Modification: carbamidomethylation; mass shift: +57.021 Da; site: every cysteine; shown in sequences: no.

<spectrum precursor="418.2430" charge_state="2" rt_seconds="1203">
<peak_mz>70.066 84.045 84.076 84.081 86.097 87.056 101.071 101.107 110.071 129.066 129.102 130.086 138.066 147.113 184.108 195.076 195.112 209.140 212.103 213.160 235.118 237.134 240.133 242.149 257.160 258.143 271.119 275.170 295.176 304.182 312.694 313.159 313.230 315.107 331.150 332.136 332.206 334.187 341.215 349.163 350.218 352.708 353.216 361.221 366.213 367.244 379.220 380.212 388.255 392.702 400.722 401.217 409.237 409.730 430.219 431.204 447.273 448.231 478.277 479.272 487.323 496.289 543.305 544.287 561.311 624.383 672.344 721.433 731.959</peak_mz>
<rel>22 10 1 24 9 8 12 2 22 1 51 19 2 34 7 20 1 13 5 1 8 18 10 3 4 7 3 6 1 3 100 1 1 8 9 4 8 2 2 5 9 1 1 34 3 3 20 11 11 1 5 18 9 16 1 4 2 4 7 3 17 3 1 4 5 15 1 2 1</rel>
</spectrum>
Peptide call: PNHVLQK
How sure: 0.55
Close rivals: NPHVLQK [0.45]
The peaks leave doubt about the order of one residue pair.
Explained peaks (best match):
mz,ion
312.694,y5 2+
129.102,y1-H2O
147.113,y1
84.081,imm K-NH3
70.066,imm P
110.071,imm H
195.076,b2-NH3
130.086,y1-NH3
237.134,int. HV
487.323,y4
409.730,precursor-NH3 2+
624.383,y5
209.140,int. HV-CO
101.071,imm Q
388.255,y3
84.045,imm Q-NH3
350.218,int. HVL
331.150,b3-H2O
86.097,imm L/I
409.237,precursor-H2O 2+
87.056,imm N
184.108,a2
478.277,int. HVLQ
258.143,y2-NH3
275.170,y2
212.103,b2
561.311,b5
349.163,b3
332.136,b3-NH3
448.231,b4
431.204,b4-NH3
544.287,b5-NH3
257.160,y2-H2O
304.182,y5-NH3 2+
242.149,int. LQ
341.215,int. VLQ
101.107,imm K
672.344,b6-NH3
543.305,b5-H2O
213.160,int. VL
430.219,b4-H2O

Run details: Sample origin: Homo sapiens. Sample details: strain: M9-ENL1; material: cell lysate; extract: neutravidin pull-down with biotinylated micheliolide probe. Digestion was done with trypsin. Instrument and fragmentation method: Q Exactive Plus, HCD.